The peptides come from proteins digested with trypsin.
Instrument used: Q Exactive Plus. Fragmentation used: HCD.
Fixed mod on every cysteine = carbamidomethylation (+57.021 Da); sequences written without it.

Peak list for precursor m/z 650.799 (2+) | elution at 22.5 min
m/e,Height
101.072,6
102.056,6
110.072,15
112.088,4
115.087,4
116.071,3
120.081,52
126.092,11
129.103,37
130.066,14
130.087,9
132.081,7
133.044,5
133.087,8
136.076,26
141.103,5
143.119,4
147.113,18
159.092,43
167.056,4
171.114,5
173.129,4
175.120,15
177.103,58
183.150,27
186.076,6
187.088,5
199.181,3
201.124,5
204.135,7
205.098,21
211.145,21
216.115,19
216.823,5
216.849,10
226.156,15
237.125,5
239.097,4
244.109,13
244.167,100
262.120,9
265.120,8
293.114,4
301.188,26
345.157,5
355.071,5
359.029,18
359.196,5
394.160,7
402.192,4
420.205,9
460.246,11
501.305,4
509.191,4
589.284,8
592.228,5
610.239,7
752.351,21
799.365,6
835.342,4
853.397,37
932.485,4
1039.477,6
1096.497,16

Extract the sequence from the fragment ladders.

A precursor at m/z 650.799 with charge 2+ means a neutral mass of 1299.583 Da.

Starting from water plus a proton (19.018), the y series reads from the C-terminus:
y1 147.113: +128.095 = K
y2 244.167: +97.054 = P
y3 359.196: +115.029 = D
y4 460.246: +101.050 = T
y5 589.284: +129.038 = E
y6 752.351: +163.067 = Y
y7 853.397: +101.046 = T
y8 1039.477: +186.080 = W
y9 1096.497: +57.020 = G
From the last y ion to the intact peptide (MH+): 204.09 = a gap (could be F + G, in either order)

From a start of one proton (1.007), the b ions read from the N-terminal end:
b2 205.098: +204.091 = a gap (could be F + G, in either order)
b3 262.120: +57.022 = G

Combined: {204.091}GWTYETDPK. These steps give only the mass of each gap.

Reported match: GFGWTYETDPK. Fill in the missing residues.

204.091: GF, 204.090 by calculation
Whole peptide: calculated 1299.577 Da, measured 1299.583.

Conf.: very high, 99%
Ions assigned: 102.06 is imm. E, 120.08 is imm. F, 129.10 is y1-H2O, 130.09 is y1-NH3, 136.08 is imm. Y, 147.11 is y1, 159.09 is imm. W, 177.10 is a2, 187.09 is b2-H2O, 205.10 is b2, 226.16 is y2-H2O, 237.13 is internal TY-CO, 244.11 is b3-H2O, 244.17 is y2, 262.12 is b3, 265.12 is internal TY, 293.11 is internal YE, 345.16 is internal GWT, 359.20 is y3, 394.16 is internal TYE, 460.25 is y4, 509.19 is internal YETD, 589.28 is y5, 752.35 is y6, 853.40 is y7, 1039.48 is y8, 1096.50 is y9